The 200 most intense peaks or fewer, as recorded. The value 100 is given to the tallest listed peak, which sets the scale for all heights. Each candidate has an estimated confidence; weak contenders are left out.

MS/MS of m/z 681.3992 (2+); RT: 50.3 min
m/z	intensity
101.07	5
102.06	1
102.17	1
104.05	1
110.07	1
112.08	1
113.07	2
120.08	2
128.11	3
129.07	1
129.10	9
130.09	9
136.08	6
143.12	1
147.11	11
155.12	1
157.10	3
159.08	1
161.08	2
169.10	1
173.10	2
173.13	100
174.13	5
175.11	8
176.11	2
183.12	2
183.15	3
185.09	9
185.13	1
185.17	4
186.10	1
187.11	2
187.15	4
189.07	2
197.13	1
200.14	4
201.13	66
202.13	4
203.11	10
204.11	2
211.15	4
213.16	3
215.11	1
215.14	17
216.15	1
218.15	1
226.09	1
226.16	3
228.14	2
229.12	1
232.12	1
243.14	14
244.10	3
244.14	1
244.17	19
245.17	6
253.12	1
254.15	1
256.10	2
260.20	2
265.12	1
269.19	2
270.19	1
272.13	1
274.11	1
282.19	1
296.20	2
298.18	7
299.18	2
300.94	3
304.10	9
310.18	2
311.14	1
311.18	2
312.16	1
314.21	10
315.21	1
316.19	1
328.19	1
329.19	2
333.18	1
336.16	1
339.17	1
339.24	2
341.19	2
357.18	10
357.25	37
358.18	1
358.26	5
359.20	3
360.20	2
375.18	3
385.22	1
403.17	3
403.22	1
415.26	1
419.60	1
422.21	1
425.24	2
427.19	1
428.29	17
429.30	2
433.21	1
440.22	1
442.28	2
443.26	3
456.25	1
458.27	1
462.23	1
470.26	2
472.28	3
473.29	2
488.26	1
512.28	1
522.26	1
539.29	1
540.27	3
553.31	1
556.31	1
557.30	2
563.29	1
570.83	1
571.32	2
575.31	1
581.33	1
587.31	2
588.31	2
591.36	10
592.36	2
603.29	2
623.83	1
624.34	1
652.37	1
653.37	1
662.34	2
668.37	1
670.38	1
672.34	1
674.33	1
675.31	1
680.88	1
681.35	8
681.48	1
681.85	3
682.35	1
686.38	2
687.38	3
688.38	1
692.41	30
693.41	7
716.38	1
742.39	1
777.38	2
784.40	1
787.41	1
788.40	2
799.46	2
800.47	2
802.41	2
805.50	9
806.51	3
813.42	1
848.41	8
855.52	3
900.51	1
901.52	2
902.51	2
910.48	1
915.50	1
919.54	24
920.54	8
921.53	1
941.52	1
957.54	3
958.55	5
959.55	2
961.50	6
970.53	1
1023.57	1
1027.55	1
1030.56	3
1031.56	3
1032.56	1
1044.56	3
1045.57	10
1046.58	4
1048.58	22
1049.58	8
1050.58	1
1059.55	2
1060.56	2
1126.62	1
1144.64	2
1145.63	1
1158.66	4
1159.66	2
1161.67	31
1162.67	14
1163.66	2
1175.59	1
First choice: TVLENITYAPIK
Estimated probability: 99%
Formula: C63H104N14O19
Calculated monoisotopic mass: 1360.7602 Da
Cleavages seen: 10 of 11
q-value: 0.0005
Protein: Amino acid ABC transporter ATP-binding protein (artR, A0A1D2KPF1)
Taxon: Brochothrix thermosphacta
Precursor neutral mass: 1360.784 Da
Residues the ladder does not order: T1-V2
Peak assignments: 147.11 y1, 260.20 y2, 357.25 y3, 428.29 y4, 591.36 y5, 692.41 y6, 805.50 y7, 919.54 y8, 1048.58 y9, 1161.67 y10, 581.33 y10 2+, 201.13 b2, 314.21 b3, 443.26 b4, 557.30 b5, 670.38 b6, 129.10 y1-H2O, 130.09 y1-NH3, 339.24 y3-H2O, 901.52 y8-H2O, 902.51 y8-NH3, 1030.56 y9-H2O, 1031.56 y9-NH3, 1144.64 y10-NH3, 183.12 b2-H2O, 296.20 b3-H2O, 425.24 b4-H2O, 539.29 b5-H2O, 540.27 b5-NH3, 652.37 b6-H2O, 173.13 a2, 415.26 a4, 169.10 internal AP, 183.15 internal PI-CO, 185.17 internal VL-CO, 187.15 internal IT-CO, 197.13 internal IT-H2O, 200.14 internal NI-CO, 211.15 internal PI, 213.16 internal VL, 215.14 internal IT, 226.09 internal EN-H2O, 228.14 internal NI, 243.14 internal LE, 244.10 internal EN, 265.12 internal TY, 282.19 internal API, 311.18 internal NIT-H2O, 329.19 internal NIT, 336.16 internal TYA, 339.17 internal LEN-H2O, 357.18 internal LEN, 433.21 internal TYAP, 470.26 internal LENI, 102.06 imm E, 136.08 imm Y, 174.13 a2 iso1, 202.13 b2 iso1, 216.15 internal IT iso1, 244.14 internal LE iso1, 315.21 b3 iso1, 358.18 internal LEN iso1, 358.26 y3 iso1, 429.30 y4 iso1, 592.36 y5 iso1, 693.41 y6 iso1, 806.51 y7 iso1, 920.54 y8 iso1, 1032.56 y9-NH3 iso1, 1049.58 y9 iso1, 1050.58 y9 iso2, 1162.67 y10 iso1, 1163.66 y10 iso2
Probably mixed in: GMDVIADSIEDAK (2+, m/z 682.34): 189.07 b2, 218.15 y2, 304.10 b3, 333.18 y3, 403.17 b4, 462.23 y4, 662.34 y6, 777.38 y7, 848.41 y8, 961.50 y9, 1060.56 y10, 1175.59 y11

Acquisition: Conditions of this sample: material: bacterial cells; medium: meat simulation medium; time: exponential growth phase. Digestion: trypsin. Note that the data were acquired on Q Exactive HF-X with HCD fragmentation.